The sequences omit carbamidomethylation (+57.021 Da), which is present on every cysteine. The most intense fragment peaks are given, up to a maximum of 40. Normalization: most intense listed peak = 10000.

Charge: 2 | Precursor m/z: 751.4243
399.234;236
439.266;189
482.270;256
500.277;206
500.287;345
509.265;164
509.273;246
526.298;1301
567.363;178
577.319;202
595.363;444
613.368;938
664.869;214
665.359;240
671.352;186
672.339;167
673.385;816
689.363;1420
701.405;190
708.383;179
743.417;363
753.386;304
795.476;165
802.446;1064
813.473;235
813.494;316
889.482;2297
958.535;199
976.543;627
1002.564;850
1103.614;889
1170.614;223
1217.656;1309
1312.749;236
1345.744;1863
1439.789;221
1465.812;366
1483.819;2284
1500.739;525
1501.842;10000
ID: GVKNTISIYPNPAK - very high
Calculated monoisotopic mass: 1500.8300 Da
Precursor mass error: +2.7 ppm
Share of listed intensity explained: 80%
Backbone bonds with an ion: 8 of 13
Protein: T9SS C-terminal target domain-containing protein (D1632_13320, A0A3M7L755)
Species: Chryseobacterium nematophagum
Order not shown by the fragments: G1-V2, P10-K14
Peak assignments: 1501.842 (parent), 889.482 (y8), 1345.744 (y12), 689.363 (y6), 1217.656 (y11), 526.298 (y5), 802.446 (y7), 613.368 (b6), 1103.614 (y10), 1002.564 (y9), 673.385 (y12 2+), 976.543 (b9), 595.363 (b6-H2O), 500.287 (b5), 482.270 (b5-H2O), 509.273 (y5-NH3), 399.234 (b4), 813.473 (b8), 1170.614 (b11-NH3), 664.869 (y12-NH3 2+), 958.535 (b9-H2O), 672.339 (y6-NH3), 795.476 (b8-H2O)

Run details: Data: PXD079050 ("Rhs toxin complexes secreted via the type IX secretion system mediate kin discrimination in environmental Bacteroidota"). Sample organism: Chryseobacterium nematophagum. Recorded for this sample: material: culture supernatant (secreted proteins); genotype: wild type; time: overnight culture; extract: TCA precipitation. The protein sample was treated with trypsin for digestion. Spectrometer: timsTOF HT.